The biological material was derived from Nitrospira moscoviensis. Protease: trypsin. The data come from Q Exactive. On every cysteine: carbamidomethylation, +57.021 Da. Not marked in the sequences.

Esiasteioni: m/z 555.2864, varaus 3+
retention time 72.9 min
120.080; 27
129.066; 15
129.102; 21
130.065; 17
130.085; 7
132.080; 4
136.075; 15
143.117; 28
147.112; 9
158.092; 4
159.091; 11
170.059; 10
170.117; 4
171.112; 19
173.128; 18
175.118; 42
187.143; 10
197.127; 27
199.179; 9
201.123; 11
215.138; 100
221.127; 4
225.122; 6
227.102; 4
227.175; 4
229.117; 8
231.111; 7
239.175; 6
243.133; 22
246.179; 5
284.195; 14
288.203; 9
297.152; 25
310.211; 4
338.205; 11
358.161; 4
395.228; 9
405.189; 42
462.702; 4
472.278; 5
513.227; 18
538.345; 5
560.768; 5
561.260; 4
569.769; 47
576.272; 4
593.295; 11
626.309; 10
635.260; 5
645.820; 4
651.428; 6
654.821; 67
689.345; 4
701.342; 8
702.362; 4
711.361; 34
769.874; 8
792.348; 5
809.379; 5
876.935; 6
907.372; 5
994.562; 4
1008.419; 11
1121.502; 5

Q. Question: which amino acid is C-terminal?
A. The residue is arginine (R).

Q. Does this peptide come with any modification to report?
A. No, none to report.

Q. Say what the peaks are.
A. 143.117 IG-CO internal, 158.092 y1-NH3, 171.112 IG internal, 175.118 y1, 199.179 II-CO internal, 215.138 a2, 225.122 b2-H2O, 227.175 II internal, 243.133 b2, 284.195 IIG internal, 297.152 y4 2+, 338.205 b3-H2O, 395.228 b4-H2O, 405.189 y6 2+, 462.702 y7 2+, 513.227 y8 2+, 560.768 y9-H2O 2+, 561.260 y9-NH3 2+, 569.769 y9 2+, 576.272 y4-NH3, 593.295 y4, 626.309 y10 2+, 645.820 y11-H2O 2+, 654.821 y11 2+, 702.362 y12-H2O 2+, 711.361 y12 2+, 792.348 y6-NH3, 809.379 y6, 907.372 y7-NH3, 1008.419 y8-NH3, 1121.502 y9-NH3

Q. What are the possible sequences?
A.
- EIIGILTDTDMMRR (confidence 99%)

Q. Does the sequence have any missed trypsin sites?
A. 1, namely after R13.